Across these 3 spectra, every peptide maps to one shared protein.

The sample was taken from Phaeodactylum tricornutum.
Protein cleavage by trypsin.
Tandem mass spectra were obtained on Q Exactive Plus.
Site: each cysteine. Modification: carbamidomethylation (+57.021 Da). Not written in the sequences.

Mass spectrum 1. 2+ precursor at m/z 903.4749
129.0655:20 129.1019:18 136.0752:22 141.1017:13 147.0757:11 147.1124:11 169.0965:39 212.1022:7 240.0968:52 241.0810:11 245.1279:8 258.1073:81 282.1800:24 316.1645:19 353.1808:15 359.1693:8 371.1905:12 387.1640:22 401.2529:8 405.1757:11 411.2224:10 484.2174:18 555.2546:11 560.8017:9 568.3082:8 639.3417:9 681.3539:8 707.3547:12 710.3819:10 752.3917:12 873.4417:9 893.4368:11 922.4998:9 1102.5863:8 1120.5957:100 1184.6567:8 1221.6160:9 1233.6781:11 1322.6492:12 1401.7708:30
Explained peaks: 147.11 is y1 +K, 411.22 is y3 +YT, 681.35 is y6 +QAA, 752.39 is y7 +A, 922.50 is y9 +GL, 1120.60 is y11 +PT, 560.80 is y11(2+), 1233.68 is y12 +L, 1401.77 is y14 +PA, 258.11 is b2 +EQ, 405.18 is b3 +F, 129.10 is y1-H2O, 1102.59 is y11-H2O, 240.10 is b2-H2O, 241.08 is b2-NH3, 387.16 is b3-H2O, 484.22 is b4-H2O, 555.25 is b5-H2O, 141.10 is internal PA-CO, 169.10 is internal PA, 245.13 is internal FP, 282.18 is internal PAL, 316.16 is internal FPA, 568.31 is internal PTGLAQ, 136.08 is immonium Y
Ranked matches:
#1 EQFPALPTGLAQAAYTK [confident]

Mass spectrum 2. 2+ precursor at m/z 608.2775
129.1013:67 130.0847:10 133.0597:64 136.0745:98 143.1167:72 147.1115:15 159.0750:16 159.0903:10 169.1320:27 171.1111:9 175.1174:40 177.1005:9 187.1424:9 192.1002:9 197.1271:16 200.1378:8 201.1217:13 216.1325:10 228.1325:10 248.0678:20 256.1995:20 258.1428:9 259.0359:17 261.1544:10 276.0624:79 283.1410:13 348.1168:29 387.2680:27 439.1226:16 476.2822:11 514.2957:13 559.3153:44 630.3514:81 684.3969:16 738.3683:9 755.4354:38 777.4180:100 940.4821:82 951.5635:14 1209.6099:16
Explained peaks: 175.12 is y1 +R, 387.27 is y3 +IV, 559.32 is y5 +GD, 630.35 is y6 +A, 777.42 is y7 +F, 940.48 is y8 +Y, 276.06 is b2 +DC, 439.12 is b3 +Y, 248.07 is a2, 136.07 is immonium Y
Ranked matches:
#1 DCYFAGDIVR [confident]

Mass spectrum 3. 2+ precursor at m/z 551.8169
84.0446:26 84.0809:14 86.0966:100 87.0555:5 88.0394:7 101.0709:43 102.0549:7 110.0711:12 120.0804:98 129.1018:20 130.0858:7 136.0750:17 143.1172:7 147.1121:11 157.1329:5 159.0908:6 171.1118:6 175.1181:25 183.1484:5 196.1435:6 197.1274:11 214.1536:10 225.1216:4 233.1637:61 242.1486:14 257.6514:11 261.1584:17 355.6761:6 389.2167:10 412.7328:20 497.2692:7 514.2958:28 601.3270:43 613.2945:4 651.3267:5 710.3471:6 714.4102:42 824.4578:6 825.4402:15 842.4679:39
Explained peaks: 175.12 is y1 +R, 514.30 is y4 +PLE, 257.65 is y4(2+), 601.33 is y5 +S, 714.41 is y6 +L, 842.47 is y7 +Q, 261.16 is b2 +FL, 389.22 is b3 +Q, 497.27 is y4-NH3, 824.46 is y7-H2O, 825.44 is y7-NH3, 412.73 is y7-H2O(2+), 233.16 is a2, 214.15 is internal LQ-CO, 242.15 is internal LQ, 84.04 is immonium E-H2O, 86.10 is immonium L/I, 101.07 is immonium Q, 102.05 is immonium E, 120.08 is immonium F
Ranked matches:
#1 FLQLSPLER [confident]

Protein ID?
Pds-like3, phytoene desaturase-like protein (PHATRDRAFT_15806, B7GA36).

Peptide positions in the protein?
EQFPALPTGLAQAAYTK (112-128), FLQLSPLER (129-137), DCYFAGDIVR (445-454).

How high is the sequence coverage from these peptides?
7%, that is 36 of 506 residues.